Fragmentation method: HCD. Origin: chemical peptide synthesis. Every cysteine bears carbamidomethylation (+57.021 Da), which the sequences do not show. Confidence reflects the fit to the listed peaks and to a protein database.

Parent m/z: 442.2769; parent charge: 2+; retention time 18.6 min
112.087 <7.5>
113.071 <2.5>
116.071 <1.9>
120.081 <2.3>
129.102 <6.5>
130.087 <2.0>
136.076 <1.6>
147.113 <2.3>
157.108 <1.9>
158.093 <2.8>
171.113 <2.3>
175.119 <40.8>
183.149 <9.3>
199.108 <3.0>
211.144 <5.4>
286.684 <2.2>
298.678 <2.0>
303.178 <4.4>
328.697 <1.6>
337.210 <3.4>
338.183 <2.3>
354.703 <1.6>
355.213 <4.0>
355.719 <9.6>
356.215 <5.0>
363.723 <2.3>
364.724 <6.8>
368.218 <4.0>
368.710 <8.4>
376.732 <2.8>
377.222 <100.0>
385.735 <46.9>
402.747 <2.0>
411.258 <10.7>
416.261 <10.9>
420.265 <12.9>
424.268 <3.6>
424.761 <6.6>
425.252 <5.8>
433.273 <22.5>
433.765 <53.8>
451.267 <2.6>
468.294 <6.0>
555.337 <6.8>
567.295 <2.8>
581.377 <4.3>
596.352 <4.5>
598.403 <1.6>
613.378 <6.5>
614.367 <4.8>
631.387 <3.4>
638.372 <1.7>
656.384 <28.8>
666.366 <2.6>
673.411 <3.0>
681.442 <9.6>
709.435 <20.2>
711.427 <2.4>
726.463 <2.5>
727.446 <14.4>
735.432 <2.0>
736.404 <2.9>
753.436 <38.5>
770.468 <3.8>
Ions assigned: immonium R-NH3 = 112.087 | y1-H2O = 157.108 | y1-NH3 = 158.093 | internal PT-CO = 171.113 | y1 = 175.119 | a2 = 183.149 | internal PT = 199.108 | b2 = 211.144 | y4²⁺ = 286.684 | y2 = 303.178 | y5-NH3²⁺ = 328.697 | y5²⁺ = 337.210 | y6-H2O²⁺ = 376.732 | y6-NH3²⁺ = 377.222 | y6²⁺ = 385.735 | y3 = 416.261 | prec-H2O²⁺ = 433.273 | prec-NH3²⁺ = 433.765 | b4-NH3 = 451.267 | b4 = 468.294 | y4-NH3 = 555.337 | b5 = 581.377 | internal PTRLQ = 596.352 | y5-NH3 = 656.384 | y5 = 673.411 | a6 = 681.442 | b6 = 709.435 | y6-NH3 = 753.436 | y6 = 770.468
Top candidate: LPTRLQR
Reliability: 99%
Modified residues: none
Molecular formula: C38H70N14O10
Theoretical neutral mass: 882.5399 Da
Precursor error: -0.8 ppm
Intensity explained: 74%
Neutral mass: 882.539 Da
Order not shown by the fragments: none